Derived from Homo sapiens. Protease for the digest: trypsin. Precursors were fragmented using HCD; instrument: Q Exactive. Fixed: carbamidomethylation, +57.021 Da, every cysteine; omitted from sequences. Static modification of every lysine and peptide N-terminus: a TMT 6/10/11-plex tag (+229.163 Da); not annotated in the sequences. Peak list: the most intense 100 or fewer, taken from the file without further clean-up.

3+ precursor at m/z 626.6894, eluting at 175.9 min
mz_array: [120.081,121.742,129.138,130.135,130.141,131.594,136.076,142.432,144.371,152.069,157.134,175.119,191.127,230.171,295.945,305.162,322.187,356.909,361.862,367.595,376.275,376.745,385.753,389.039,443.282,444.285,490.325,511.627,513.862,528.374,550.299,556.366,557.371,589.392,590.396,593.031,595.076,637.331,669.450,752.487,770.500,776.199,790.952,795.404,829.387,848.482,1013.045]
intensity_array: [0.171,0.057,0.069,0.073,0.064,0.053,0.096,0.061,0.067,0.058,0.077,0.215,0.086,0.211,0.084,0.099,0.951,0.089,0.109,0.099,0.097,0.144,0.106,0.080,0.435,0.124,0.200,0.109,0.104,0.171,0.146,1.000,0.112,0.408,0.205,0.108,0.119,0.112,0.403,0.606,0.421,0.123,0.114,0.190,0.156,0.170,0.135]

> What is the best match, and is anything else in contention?
1) VNIITLAETGSLDFR | 99%

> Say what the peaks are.
- 175.119: y1
- 322.187: y2
- 550.299: y4
- 637.331: y5
- 795.404: y7
- 443.282: b2
- 556.366: b3
- 669.450: b4
- 770.500: b5
- 305.162: y2-NH3
- 752.487: b5-H2O
- 528.374: a3
- 120.081: imm F
- 230.171: whole tag
- 129.138: reporter ion
- 130.135: reporter ion
- 130.141: reporter ion
- 444.285: b2 13C
- 557.371: b3 13C

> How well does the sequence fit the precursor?
theoretical_mz=626.6893; error=+0.1 ppm.